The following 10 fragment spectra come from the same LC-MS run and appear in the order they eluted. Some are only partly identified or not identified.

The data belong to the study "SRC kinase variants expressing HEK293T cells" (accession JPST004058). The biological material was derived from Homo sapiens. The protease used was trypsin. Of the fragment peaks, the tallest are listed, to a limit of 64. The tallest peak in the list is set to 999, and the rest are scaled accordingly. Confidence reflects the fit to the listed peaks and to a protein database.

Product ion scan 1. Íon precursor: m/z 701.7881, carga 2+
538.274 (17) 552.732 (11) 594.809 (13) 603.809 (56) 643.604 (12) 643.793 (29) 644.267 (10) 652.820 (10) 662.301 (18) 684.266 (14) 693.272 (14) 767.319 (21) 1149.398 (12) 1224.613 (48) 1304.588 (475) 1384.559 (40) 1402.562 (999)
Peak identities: y6 (767.32), y9 +NTS[Phospho] (1149.40), b5-H3PO4 (538.27), prec-NH3²⁺ (693.27), prec (1402.56)
Candidate peptides:
1) RPNTS[Phospho]PDRGS[Phospho]R - 0.50
2) RPNT[Phospho]SPDRGS[Phospho]R - 0.05
3) other - 0.45
Precursor neutral mass: 1401.562 Da

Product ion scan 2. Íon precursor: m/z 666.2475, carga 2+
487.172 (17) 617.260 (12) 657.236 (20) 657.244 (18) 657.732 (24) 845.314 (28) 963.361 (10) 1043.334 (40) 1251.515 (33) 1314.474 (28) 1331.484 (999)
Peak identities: y6 (845.31), b3 +Y[Phospho]SR (487.17), b7 (1043.33), prec-H3PO4²⁺ (617.26), prec-H2O²⁺ (657.24), prec-NH3²⁺ (657.73), prec (1331.48)
Candidate peptides:
1) Y[Phospho]SRPY[Phospho]TDNR - 0.65
2) YS[Phospho]RPY[Phospho]TDNR - 0.15
3) Y[Phospho]SRPYT[Phospho]DNR - 0.05
4) other - 0.15
Precursor neutral mass: 1330.480 Da

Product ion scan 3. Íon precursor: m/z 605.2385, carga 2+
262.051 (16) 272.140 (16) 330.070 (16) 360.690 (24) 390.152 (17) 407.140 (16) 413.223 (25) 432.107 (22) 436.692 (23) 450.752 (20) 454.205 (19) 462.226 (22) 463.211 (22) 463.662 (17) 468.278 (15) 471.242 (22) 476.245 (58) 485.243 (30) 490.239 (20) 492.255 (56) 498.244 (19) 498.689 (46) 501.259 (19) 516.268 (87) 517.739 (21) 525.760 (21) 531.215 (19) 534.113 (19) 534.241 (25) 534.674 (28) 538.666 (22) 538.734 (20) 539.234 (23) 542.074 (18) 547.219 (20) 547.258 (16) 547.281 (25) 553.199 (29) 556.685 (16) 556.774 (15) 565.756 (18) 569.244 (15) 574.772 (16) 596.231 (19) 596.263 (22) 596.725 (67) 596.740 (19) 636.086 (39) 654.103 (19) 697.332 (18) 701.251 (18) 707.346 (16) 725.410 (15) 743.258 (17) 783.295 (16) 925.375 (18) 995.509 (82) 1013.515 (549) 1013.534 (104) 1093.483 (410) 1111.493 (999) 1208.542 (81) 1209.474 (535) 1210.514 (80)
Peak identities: y4 (569.24), y2-NH3 (272.14), prec-H2O²⁺ (596.23), prec-NH3²⁺ (596.73), prec (1209.47)
Candidate peptides:
1) T[Phospho]SSRES[Phospho]LNR - 0.25
2) TS[Phospho]SRES[Phospho]LNR - 0.20
3) TSS[Phospho]RES[Phospho]LNR - 0.10
4) other - 0.45
Precursor neutral mass: 1208.462 Da

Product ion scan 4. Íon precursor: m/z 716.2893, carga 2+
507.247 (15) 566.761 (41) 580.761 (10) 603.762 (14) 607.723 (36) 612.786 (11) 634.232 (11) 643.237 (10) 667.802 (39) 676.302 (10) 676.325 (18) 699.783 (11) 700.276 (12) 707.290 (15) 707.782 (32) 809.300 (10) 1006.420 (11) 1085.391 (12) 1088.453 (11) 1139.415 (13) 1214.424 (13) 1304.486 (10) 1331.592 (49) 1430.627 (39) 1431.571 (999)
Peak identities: b9 (1085.39), b10 +E (1214.42), b10²⁺ (607.72), b11²⁺ +A (643.24), b11-H2O²⁺ (634.23), prec-H2O²⁺ (707.29), prec-NH3²⁺ (707.78), prec (1431.57)
Candidate peptides:
1) HRGSADY[Phospho]SMEAK - 0.85
2) other - 0.15
Modified residues: phosphorylation on Y7; Matched intensity: 78%; Precursor neutral mass: 1430.564 Da; Order taken from the database: H1-M9

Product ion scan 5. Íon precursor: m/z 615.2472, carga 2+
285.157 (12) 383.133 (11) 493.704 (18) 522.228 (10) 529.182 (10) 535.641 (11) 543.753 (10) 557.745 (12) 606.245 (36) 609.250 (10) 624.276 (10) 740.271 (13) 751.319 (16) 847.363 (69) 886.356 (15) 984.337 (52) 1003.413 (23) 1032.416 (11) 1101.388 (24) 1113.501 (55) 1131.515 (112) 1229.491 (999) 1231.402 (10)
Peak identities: y7 (847.36), y9 +SS[Phospho] (1101.39), b3 +KSS[Phospho] (383.13), b6 +PEM (740.27), b8 +ED (984.34), y9-H3PO4 (1003.41), b3-H3PO4 (285.16), b8-H3PO4 (886.36), prec-H2O²⁺ (606.25), prec (1229.49)
Candidate peptides:
1) KSS[Phospho]PEMEDAR - 0.65
2) KS[Phospho]SPEMEDAR - 0.25
Precursor neutral mass: 1228.480 Da

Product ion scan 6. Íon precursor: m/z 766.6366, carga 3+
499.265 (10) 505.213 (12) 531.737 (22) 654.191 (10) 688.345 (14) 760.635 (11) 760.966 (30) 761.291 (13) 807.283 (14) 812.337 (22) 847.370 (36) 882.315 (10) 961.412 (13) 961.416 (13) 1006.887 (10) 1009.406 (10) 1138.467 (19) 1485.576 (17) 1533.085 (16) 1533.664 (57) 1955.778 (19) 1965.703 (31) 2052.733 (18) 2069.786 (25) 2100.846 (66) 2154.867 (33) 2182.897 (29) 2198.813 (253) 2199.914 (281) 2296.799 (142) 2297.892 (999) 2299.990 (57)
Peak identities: y5 (499.27), y8 +C[Carbamidomethyl]ST (847.37), y9 +N (961.42), y10²⁺ +T (531.74), b8 (812.34), b10-H3PO4²⁺ (505.21), b11-H3PO4 (1138.47), prec-H2O³⁺ (760.64), prec-NH3³⁺ (760.97), prec (2297.89)
Candidate peptides:
1) SGAAHLC[Carbamidomethyl]DS[Phospho]QETNC[Carbamidomethyl]STAGHSK - 0.85
2) S[Phospho]GAAHLC[Carbamidomethyl]DSQETNC[Carbamidomethyl]STAGHSK - 0.05
Modified residues: carbamidomethylation on C7, phosphorylation on S9 and carbamidomethylation on C14; Matched intensity: 51%; Precursor neutral mass: 2296.888 Da; Order taken from the database: S1-D8, S9-E11, C14-T16, A17-K21

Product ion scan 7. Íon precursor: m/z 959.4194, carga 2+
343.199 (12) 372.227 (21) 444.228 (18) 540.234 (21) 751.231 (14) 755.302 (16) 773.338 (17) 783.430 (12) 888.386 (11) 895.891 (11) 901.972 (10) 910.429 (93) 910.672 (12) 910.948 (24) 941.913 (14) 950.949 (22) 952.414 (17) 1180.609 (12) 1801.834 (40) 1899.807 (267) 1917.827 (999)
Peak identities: y3 +PQK (372.23), y6 +SES[Phospho] (755.30), y13²⁺ (773.34), b9-H2O (888.39), prec-H3PO4²⁺ (910.43), prec (1917.83)
Candidate peptides:
1) ESGVVAVS[Phospho]PEKSES[Phospho]PQK - 0.40
2) ESGVVAVS[Phospho]PEKS[Phospho]ESPQK - 0.10
3) other - 0.50
Precursor neutral mass: 1916.824 Da

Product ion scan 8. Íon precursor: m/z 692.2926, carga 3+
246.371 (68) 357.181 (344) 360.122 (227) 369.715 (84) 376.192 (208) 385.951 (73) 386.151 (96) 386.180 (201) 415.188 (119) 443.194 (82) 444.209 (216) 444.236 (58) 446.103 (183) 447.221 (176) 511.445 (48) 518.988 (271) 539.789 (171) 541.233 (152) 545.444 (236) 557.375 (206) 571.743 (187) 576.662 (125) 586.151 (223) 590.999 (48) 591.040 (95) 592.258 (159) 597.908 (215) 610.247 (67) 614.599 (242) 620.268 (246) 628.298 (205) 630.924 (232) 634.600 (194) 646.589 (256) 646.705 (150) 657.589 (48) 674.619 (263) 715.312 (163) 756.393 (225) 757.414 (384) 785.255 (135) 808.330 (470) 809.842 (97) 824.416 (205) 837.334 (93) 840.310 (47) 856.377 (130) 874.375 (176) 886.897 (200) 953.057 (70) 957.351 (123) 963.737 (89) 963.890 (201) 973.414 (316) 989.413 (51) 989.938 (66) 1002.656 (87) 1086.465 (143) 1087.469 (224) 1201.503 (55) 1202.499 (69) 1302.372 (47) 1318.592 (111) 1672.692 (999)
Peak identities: y6 (756.39), y8 +SY[Phospho] (1086.47), y9 +D (1201.50), y11²⁺ +DL (715.31), y13²⁺ +GE (808.33), y14 +G (1672.69), y16³⁺ +SV (620.27), y17²⁺ +S (973.41), b9 (874.38), b10 +D (989.41), b9-H2O (856.38), y9+i (1202.50)
Candidate peptides:
1) ESSVGGEDLDSY[Phospho]PDFLHK - 0.90
Modified residues: phosphorylation on Y12; Matched intensity: 27%; Precursor neutral mass: 2073.856 Da; Order taken from the database: S3-V4, G6-E7, D8-L9, S11-Y12, P13-K18

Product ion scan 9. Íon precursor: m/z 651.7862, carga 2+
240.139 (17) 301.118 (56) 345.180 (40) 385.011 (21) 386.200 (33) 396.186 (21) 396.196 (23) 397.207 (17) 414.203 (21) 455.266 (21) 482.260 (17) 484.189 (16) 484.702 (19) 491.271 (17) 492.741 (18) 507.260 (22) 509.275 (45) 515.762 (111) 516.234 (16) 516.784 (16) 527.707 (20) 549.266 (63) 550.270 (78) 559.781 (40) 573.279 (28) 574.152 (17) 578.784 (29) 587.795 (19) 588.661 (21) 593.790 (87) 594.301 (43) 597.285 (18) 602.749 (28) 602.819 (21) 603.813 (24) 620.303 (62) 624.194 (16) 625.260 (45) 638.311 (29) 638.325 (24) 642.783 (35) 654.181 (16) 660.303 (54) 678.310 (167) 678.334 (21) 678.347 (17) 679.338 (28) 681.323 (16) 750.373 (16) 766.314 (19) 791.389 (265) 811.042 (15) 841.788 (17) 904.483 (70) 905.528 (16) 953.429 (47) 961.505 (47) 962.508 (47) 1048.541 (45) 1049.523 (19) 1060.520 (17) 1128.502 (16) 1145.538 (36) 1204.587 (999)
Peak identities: y4 (549.27), y5 +E (678.31), y6 +L (791.39), y6²⁺ (396.20), y7 +L (904.48), y8 +G (961.51), y9 +S[Phospho] (1128.50), b6 (625.26), y3-H2O (345.18), y5-H2O (660.30), y9-H3PO4²⁺ (515.76), b4-H3PO4 (301.12), b5-H3PO4 (414.20), prec-H2O²⁺ (642.78), y8+i (962.51)
Candidate peptides:
1) SSS[Phospho]GLLEWESK - 0.55
2) S[Phospho]SSGLLEWESK - 0.25
3) SS[Phospho]SGLLEWESK - 0.15
Precursor neutral mass: 1301.558 Da

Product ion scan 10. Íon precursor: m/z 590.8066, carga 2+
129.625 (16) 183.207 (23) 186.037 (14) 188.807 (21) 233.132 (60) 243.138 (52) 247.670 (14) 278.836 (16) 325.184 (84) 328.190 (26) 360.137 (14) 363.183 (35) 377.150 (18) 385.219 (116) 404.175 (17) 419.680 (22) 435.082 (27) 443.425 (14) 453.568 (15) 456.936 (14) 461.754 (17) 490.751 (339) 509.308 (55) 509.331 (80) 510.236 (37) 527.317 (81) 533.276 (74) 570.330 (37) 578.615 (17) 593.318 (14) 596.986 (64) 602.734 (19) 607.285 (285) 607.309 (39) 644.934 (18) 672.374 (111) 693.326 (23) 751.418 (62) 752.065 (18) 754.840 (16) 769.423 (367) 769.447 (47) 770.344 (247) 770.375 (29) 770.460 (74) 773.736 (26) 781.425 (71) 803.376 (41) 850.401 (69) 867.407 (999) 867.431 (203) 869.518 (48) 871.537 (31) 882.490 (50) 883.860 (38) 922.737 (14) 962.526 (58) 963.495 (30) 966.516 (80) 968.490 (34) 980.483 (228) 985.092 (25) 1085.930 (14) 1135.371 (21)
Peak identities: y4 (510.24), y5 +P (607.29), y6 +Y (770.34), y7 +P (867.41), y8 +L (980.48), y8²⁺ (490.75), y5-H3PO4 (509.31), y6-H3PO4 (672.37), y7-H3PO4 (769.42), y7-H3PO4²⁺ (385.22)
Candidate peptides:
1) SILPYPVS[Phospho]PK - 0.90
Modified residues: phosphorylation on S8; Matched intensity: 57%; Precursor neutral mass: 1179.599 Da; Order taken from the database: S1-I2, V7-K10